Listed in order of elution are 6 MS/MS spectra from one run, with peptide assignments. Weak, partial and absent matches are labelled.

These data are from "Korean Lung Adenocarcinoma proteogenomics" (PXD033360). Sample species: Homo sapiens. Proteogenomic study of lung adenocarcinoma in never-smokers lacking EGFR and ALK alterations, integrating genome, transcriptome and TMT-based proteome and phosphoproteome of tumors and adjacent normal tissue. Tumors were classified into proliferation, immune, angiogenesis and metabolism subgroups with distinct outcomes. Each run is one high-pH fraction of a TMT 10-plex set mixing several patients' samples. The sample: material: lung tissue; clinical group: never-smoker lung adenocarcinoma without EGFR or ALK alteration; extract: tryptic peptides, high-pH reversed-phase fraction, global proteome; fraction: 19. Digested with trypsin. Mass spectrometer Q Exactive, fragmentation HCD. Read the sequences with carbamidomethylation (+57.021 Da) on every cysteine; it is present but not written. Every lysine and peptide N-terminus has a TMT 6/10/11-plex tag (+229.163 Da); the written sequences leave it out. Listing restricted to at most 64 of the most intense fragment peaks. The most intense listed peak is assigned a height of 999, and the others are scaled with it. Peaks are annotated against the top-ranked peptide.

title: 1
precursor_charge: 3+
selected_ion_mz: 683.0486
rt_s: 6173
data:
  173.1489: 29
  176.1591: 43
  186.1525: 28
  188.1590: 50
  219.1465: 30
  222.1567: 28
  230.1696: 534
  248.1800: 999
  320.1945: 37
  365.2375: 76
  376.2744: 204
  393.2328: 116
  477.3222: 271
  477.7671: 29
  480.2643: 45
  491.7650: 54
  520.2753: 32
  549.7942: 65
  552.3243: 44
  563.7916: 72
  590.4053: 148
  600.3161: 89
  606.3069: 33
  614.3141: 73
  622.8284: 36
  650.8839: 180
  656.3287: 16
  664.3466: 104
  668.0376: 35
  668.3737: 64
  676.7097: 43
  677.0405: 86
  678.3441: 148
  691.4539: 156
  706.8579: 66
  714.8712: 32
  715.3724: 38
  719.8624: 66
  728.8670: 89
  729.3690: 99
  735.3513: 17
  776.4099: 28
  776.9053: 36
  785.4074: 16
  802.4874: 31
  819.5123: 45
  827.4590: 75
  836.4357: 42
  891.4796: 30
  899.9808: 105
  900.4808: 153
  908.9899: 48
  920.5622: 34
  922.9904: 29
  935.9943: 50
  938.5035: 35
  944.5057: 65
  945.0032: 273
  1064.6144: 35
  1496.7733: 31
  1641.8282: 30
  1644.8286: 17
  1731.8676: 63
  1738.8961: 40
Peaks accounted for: 230.1696 (whole tag); 477.3222 (y2); 376.2744 (y1); 590.4053 (y3); 393.2328 (b1); 729.3690 (b11^2+ isotope); 728.8670 (b11^2+); 677.0405 (p-NH3^3+); 365.2375 (a1); 827.4590 (y13^2+); 719.8624 (b11-H2O^2+); 676.7097 (p-H2O^3+); 776.9053 (b12-NH3^2+); 776.4099 (b12-H2O^2+); 785.4074 (b12^2+)
Best candidate: YGSQPLQSTQHITK picked at isotope +1
Est. probability: 0.25

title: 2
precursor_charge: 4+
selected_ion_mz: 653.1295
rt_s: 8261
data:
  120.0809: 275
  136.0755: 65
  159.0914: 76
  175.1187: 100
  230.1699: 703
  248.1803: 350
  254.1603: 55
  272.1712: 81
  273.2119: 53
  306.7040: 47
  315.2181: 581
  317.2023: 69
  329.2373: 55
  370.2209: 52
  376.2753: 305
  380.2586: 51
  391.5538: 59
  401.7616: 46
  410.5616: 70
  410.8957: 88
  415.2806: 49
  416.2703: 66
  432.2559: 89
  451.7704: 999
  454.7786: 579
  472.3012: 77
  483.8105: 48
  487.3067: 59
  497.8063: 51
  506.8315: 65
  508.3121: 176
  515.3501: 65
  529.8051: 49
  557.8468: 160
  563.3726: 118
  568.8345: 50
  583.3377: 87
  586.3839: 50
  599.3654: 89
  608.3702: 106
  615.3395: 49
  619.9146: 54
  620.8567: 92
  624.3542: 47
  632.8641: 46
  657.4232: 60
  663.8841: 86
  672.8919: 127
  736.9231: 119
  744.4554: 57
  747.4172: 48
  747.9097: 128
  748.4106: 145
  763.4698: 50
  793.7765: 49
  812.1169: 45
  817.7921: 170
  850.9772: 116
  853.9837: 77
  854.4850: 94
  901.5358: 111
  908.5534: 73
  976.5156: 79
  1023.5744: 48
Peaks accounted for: 451.7704 (b4^2+); 230.1699 (whole tag); 454.7786 (y6^2+); 376.2753 (y1); 120.0809 (imm. F); 508.3121 (b5^2+); 557.8468 (b6^2+); 748.4106 (y11^2+ isotope); 747.9097 (y11^2+); 672.8919 (b8^2+); 736.9231 (b9^2+); 850.9772 (b11^2+); 608.3702 (b7^2+); 854.4850 (y13^2+ isotope); 599.3654 (b7-H2O^2+); 663.8841 (b8-H2O^2+); 853.9837 (y13^2+); 908.5534 (y6); 515.3501 (y2-NH3); 657.4232 (y4-NH3); 487.3067 (int(KE)); 744.4554 (y5-NH3); 273.2119 (a1); 568.8345 (y8^2+); 586.3839 (y3-NH3); 1023.5744 (y7); 624.3542 (y9-NH3^2+); 632.8641 (y9^2+)
Best candidate: AKEDIVTEQIDFSAARK picked at isotope +1
Est. probability: 0.99

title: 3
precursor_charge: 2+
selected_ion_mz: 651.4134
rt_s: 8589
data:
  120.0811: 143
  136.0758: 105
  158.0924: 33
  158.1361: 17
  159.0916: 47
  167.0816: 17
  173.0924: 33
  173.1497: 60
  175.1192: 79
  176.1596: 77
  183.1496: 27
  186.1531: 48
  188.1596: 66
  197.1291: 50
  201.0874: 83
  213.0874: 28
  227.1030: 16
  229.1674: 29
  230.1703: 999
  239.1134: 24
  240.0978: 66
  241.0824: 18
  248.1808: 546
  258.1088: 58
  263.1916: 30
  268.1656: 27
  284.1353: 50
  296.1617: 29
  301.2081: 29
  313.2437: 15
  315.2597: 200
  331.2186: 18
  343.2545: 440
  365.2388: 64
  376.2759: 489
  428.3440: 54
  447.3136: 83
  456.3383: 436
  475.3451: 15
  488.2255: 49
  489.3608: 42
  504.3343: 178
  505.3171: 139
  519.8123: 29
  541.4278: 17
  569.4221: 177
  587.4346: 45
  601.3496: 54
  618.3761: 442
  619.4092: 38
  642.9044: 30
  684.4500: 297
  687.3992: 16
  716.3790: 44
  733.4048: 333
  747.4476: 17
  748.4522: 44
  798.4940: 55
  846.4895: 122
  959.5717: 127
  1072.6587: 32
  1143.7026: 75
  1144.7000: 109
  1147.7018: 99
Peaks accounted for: 230.1703 (whole tag); 376.2759 (y1); 618.3761 (y4); 343.2545 (b1); 456.3383 (b2); 733.4048 (y5); 684.4500 (b4); 315.2597 (a1); 504.3343 (y3); 569.4221 (b3); 959.5717 (y7); 846.4895 (y6); 447.3136 (y2); 798.4940 (b5); 428.3440 (a2); 601.3496 (y4-NH3); 716.3790 (y5-NH3); 642.9044 (p-NH3^2+); 541.4278 (a3)
Best candidate: LLLN[Deamidated]NGAK
Est. probability: 0.99

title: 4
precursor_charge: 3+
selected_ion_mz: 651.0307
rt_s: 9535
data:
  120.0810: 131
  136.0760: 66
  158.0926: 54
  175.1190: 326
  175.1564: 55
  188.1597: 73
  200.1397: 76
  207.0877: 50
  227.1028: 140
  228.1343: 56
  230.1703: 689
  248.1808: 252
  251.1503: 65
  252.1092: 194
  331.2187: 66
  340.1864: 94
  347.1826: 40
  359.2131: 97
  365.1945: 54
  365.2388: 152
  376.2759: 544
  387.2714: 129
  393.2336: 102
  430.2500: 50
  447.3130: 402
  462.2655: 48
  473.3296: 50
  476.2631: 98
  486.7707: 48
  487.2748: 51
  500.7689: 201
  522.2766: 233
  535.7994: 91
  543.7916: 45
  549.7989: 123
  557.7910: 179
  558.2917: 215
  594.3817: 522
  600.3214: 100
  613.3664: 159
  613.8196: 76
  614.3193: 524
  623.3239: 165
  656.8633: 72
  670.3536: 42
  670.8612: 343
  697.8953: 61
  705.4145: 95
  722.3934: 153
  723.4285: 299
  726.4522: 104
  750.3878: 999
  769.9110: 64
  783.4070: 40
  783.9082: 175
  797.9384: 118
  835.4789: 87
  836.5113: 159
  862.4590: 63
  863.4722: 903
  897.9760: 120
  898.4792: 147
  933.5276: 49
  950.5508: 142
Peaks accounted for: 750.3878 (b4); 863.4722 (b5); 230.1703 (whole tag); 376.2759 (y1); 594.3817 (y3); 447.3130 (y2); 723.4285 (y4); 522.2766 (b2); 558.2917 (b7^2+ isotope); 500.7689 (b6^2+); 252.1092 (int(HN)); 557.7910 (b7^2+); 623.3239 (a3); 836.5113 (y5); 722.3934 (a4); 365.2388 (a1); 950.5508 (y6); 120.0810 (imm. F); 393.2336 (b1); 705.4145 (y4-H2O); 535.7994 (y7-NH3^2+); 835.4789 (a5); 200.1397 (int(NL-CO)); 136.0760 (imm. Y); 251.1503 (int(LH)); 228.1343 (int(NL)); 365.1945 (int(LHN)); 933.5276 (y6-NH3)
Best candidate: YEEVLHNLEFAK picked at isotope +1
Est. probability: 0.99

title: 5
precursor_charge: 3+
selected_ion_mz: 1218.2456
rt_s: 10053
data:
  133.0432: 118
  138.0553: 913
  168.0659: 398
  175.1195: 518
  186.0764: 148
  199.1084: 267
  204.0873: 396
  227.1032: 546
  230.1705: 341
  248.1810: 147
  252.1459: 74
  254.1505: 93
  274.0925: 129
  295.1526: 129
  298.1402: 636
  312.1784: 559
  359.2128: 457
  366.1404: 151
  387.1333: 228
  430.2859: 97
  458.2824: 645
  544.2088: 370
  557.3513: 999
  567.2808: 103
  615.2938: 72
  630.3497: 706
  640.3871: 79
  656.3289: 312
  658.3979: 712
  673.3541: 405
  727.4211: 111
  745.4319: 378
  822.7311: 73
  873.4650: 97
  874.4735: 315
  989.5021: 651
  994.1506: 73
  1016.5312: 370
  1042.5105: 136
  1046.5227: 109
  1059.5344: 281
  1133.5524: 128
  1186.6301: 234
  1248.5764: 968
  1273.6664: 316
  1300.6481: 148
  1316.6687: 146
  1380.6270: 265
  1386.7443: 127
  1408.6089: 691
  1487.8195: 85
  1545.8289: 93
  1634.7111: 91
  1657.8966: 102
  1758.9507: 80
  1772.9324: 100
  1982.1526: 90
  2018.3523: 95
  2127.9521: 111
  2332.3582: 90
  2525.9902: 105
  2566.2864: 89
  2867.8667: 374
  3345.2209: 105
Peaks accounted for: 557.3513 (b3); 1248.5764 (b10); 658.3979 (b4); 1408.6089 (b11); 989.5021 (b7); 458.2824 (b2); 298.1402 (int(PEA)); 312.1784 (y2); 227.1032 (int(PE)); 175.1195 (y1); 359.2128 (b1); 745.4319 (b5); 544.2088 (int(PEAMD)); 230.1705 (whole tag); 874.4735 (b6); 199.1084 (int(PE-CO)); 1380.6270 (y26-NH3^2+); 387.1333 (int(CPE)); 295.1526 (y2-NH3); 1133.5524 (b9); 133.0432 (imm. C(cam)); 727.4211 (b5-H2O); 1046.5227 (b8); 430.2859 (a2); 1634.7111 (b13); 640.3871 (b4-H2O)
Best candidate: EVVTSEDGSDCPEAMDLGTLSGIGTLDGFRHR picked at isotope +2
Est. probability: 0.90

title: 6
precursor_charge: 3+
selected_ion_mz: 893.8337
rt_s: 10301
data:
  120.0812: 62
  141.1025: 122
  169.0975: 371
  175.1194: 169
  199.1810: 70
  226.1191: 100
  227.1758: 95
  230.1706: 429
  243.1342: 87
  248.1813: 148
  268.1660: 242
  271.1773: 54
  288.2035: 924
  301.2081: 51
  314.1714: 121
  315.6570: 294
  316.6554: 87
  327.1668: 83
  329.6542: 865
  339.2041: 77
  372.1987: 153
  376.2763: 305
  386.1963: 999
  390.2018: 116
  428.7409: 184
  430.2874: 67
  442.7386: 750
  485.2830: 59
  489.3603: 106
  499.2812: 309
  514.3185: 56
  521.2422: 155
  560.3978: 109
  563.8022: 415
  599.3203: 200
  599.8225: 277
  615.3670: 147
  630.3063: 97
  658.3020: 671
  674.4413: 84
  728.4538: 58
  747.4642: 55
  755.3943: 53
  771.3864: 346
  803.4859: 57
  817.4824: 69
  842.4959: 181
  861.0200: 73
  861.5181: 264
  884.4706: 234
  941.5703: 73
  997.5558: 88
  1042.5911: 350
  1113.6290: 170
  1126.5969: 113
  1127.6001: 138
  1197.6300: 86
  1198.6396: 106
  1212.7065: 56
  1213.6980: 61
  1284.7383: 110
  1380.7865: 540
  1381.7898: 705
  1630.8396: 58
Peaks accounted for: 386.1963 (b4^2+); 288.2035 (y2); 329.6542 (b3^2+); 442.7386 (b5^2+); 1381.7898 (y13 isotope); 658.3020 (b3); 1380.7865 (y13); 230.1706 (whole tag); 563.8022 (b7^2+); 169.0975 (int(PA)); 1042.5911 (y9); 771.3864 (b4); 499.2812 (b6^2+); 599.8225 (b8^2+ isotope); 268.1660 (int(AVP)); 884.4706 (b5); 599.3203 (b8^2+); 1113.6290 (y10); 175.1194 (y1); 521.2422 (b2); 1127.6001 (b7 isotope); 141.1025 (int(PA-CO)); 314.1714 (int(LEA)); 390.2018 (b1); 1126.5969 (b7); 1198.6396 (b8 isotope); 226.1191 (int(PQ)); 630.3063 (a3); 227.1758 (int(LL)); 997.5558 (b6); 243.1342 (int(LE)); 1197.6300 (b8); 327.1668 (int(PQT)); 339.2041 (int(AVPA)); 199.1810 (int(LL-CO)); 817.4824 (y7); 1212.7065 (y11); 271.1773 (y2-NH3)
Best candidate: CMHLLLEAVPAVAPQTSILDLR picked at isotope +3
Est. probability: 0.99